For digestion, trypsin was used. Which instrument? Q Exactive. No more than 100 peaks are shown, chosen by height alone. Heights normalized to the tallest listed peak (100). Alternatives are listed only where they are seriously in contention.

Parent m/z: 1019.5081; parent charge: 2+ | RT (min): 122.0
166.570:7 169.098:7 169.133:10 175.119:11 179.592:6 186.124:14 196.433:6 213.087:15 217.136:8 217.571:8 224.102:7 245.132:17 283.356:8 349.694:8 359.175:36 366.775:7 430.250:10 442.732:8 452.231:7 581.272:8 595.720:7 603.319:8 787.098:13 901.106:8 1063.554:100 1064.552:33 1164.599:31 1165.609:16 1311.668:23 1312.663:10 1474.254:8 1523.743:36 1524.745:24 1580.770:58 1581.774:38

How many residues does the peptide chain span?
It contains 19 residues.

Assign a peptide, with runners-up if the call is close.
LMNVGPDFTPSYLGNLGSR
Confidence: high
Could also be: none close

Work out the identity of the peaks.
y1 (175.119), int. PD (213.087), a2 (217.136), b2 (245.132), b3 (359.175), y6 (603.319), y10 (1063.554), y10 13C (1064.552), y11 (1164.599), y11 13C (1165.609), y12 (1311.668), y12 13C (1312.663), y14 (1523.743), y14 13C (1524.745), y15 (1580.770), y15 13C (1581.774)